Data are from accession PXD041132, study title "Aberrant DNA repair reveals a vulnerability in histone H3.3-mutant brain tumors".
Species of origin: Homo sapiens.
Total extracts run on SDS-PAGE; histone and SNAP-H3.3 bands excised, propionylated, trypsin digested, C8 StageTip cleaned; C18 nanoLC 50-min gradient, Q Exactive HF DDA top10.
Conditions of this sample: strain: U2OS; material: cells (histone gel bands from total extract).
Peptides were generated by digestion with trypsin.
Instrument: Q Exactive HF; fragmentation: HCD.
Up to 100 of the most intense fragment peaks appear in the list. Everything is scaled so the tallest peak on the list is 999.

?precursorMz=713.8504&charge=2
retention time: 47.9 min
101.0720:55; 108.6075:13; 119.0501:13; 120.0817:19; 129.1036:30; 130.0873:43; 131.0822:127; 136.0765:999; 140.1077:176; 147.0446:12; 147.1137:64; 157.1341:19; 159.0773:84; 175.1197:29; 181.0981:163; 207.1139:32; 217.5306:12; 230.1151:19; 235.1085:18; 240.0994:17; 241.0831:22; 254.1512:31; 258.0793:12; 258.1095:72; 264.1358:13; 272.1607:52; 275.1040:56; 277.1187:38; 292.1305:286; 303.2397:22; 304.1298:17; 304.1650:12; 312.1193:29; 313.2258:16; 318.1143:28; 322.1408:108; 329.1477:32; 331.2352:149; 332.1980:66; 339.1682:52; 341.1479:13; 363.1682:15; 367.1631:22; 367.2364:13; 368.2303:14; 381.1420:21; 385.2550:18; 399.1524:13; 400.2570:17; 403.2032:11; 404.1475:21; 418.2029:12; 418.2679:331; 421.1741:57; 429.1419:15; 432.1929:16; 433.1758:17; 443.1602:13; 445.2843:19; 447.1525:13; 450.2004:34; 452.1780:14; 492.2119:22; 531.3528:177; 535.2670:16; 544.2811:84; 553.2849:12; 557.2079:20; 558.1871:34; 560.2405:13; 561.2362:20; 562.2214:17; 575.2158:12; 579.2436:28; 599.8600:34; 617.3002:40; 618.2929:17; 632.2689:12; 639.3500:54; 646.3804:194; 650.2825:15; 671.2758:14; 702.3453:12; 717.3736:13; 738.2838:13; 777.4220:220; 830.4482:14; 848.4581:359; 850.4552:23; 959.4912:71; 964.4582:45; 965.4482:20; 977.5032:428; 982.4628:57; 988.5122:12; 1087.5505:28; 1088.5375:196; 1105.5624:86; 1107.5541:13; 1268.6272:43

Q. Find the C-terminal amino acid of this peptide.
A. Lysine, i.e. K.

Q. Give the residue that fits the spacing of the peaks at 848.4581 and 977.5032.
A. A difference of 129.0451 is observed; it matches glutamate (E), residue mass 129.0426.

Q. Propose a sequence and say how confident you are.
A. SAYQEAMDISK[+56.0262]K - high

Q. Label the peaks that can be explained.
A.
m/z 101.07: Q immonium
m/z 129.10: y1-H2O
m/z 130.09: y1-NH3
m/z 131.08: a2
m/z 136.08: Y immonium
m/z 147.11: y1
m/z 159.08: b2
m/z 207.11: internal-AY-CO
m/z 230.12: internal-QE-CO
m/z 235.11: internal-AY
m/z 240.10: internal-QE-H2O
m/z 254.15: internal-SK[+56.0262]-H2O
m/z 258.11: internal-QE
m/z 264.14: internal-YQ-CO
m/z 272.16: internal-SK[+56.0262]
m/z 292.13: internal-YQ
m/z 304.13: b3-H2O
m/z 313.23: y2-H2O
m/z 318.11: internal-AMD
m/z 322.14: b3
m/z 329.15: internal-QEA
m/z 331.24: y2
m/z 363.17: internal-AYQ
m/z 400.26: y3-H2O
m/z 418.27: y3
m/z 421.17: internal-YQE
m/z 432.19: b4-H2O
m/z 433.18: b4-NH3
m/z 450.20: b4
m/z 492.21: internal-AYQE
m/z 531.35: y4
m/z 544.28: y9-H2O++
m/z 553.28: y9++
m/z 561.24: b5-H2O
m/z 562.22: b5-NH3
m/z 579.24: b5
m/z 632.27: b6-H2O
m/z 646.38: y5
m/z 650.28: b6
m/z 777.42: y6
m/z 830.45: y7-H2O
m/z 848.46: y7
m/z 959.49: y8-H2O
m/z 977.50: y8
m/z 1087.55: y9-H2O
m/z 1088.54: y9-NH3
m/z 1105.56: y9
m/z 1268.63: y10